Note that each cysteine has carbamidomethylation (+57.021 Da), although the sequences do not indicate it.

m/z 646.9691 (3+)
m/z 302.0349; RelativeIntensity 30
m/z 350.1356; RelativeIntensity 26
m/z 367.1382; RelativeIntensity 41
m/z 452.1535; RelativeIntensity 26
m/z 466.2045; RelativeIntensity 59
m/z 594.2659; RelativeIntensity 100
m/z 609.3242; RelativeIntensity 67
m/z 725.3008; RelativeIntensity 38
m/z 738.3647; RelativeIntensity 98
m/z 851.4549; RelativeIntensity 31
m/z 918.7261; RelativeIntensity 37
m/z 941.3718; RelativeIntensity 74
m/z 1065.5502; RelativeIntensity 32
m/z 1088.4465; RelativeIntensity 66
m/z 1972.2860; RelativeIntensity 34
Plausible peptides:
- HNDVQMTDFLEGEYLK	0.99
Molecular formula: C85H127N21O29S
Mass error: +1.3 ppm
Intensity explained: 79%
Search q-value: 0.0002
Protein: Ferritin (RvY_09012-1, A0A1D1V7X6)
Location: 126-141
Taxon: Ramazzottius varieornatus
Order taken from the database: H1-D3, T7-D8, G12-K16
Peak annotations: 594.27 b5 | 738.36 y6 | 941.37 b8 | 609.32 y5 | 1088.45 b9 | 466.20 b4 | 367.14 b3 | 725.30 b6 | 851.45 y7 | 350.14 internal GEY

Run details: The study covers Ramazzottius varieornatus and Hypsibius exemplaris. Experimental condition: material: storage cells; treatment: starved 48 h. The digesting enzyme was trypsin. Acquisition details: instrument Orbitrap Exploris 480, fragmentation HCD.